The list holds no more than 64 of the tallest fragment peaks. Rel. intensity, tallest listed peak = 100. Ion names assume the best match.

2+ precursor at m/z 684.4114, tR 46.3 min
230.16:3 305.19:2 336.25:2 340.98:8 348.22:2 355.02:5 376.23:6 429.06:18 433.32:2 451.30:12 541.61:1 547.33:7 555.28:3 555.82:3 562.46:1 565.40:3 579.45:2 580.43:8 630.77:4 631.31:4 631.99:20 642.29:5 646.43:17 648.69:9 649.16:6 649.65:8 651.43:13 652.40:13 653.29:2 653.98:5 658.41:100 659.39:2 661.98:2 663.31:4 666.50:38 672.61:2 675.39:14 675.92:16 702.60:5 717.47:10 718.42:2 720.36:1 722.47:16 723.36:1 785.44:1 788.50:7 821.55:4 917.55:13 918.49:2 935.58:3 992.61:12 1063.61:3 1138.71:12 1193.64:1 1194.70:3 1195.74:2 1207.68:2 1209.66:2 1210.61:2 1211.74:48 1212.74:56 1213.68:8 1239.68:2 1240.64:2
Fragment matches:
376.23,b1
451.30,y1
547.33,b3
580.43,y2
646.43,b4
651.43,y3
675.39,precursor-H2O²⁺
717.47,b5
718.42,b5+i
722.47,y4
723.36,y4+i
788.50,b6
821.55,y5
917.55,b7
935.58,y6
992.61,y7
Leading candidate: (tmtpro)-AGNVAAEK(tmtpro) - high, 99%
Mods: a TMTpro tag on the N-terminus and a TMTpro tag on K8; Elemental formula: C47[13C]14H104N12[15N]4O18; Precursor mass error: +1.2 ppm; Matched intensity: 25%; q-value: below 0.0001; Protein match: Glycosyl hydrolase (KY5_7052c, A0A291QJS6); Observed mass: 1366.808 Da

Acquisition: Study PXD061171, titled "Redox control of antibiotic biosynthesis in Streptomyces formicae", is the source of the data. Sample source (organism): Streptomyces formicae. Experimental condition: material: whole-cell biomass; medium: SFM agar; time: 5 days growth. Digestion: trypsin. Recorded with CID fragmentation (instrument: Orbitrap Eclipse). Fragment m/z values are accurate only to about 0.5.